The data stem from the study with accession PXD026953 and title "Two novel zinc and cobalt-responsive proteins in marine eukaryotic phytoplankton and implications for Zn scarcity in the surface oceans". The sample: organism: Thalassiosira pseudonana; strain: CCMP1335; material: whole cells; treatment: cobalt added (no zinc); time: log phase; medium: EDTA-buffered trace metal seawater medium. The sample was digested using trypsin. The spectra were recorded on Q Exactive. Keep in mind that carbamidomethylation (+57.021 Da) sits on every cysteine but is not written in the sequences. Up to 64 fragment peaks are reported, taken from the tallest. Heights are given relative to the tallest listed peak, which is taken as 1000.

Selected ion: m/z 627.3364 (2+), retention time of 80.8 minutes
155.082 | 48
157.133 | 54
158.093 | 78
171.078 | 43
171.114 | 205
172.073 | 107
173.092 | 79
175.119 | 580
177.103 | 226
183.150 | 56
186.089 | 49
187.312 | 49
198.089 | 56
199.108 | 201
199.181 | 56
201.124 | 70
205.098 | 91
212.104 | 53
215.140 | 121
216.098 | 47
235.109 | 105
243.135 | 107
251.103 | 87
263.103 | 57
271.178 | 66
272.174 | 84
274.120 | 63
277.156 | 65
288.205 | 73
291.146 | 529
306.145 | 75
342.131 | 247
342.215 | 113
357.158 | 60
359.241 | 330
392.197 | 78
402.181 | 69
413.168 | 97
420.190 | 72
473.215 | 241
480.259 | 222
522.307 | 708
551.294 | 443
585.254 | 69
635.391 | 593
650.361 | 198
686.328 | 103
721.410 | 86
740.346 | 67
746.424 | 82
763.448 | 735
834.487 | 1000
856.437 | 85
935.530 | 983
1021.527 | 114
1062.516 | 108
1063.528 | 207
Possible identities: {"GGGFTAQIYAIR": 0.99}
PTMs: none; Chemical formula: C57H88N16O16; Monoisotopic mass: 1252.6564 Da; Precursor mass error: +1.5 ppm; Explained intensity: 62%; Cleavages seen: 9 of 11; Stretches of unproven order: none
Assignments: 155.082 (internal TA-H2O), 158.093 (y1-NH3), 172.073 (b3), 173.092 (internal TA), 175.119 (y1), 177.103 (internal GF-CO), 205.098 (internal GF), 235.109 (internal YA), 271.178 (y2-NH3), 277.156 (internal IY), 288.205 (y2), 306.145 (internal GFT), 342.215 (y3-NH3), 359.241 (y3), 392.197 (a5), 402.181 (b5-H2O), 420.190 (b5), 473.215 (b6-H2O), 522.307 (y4), 635.391 (y5), 746.424 (y6-NH3), 763.448 (y6), 834.487 (y7), 935.530 (y8)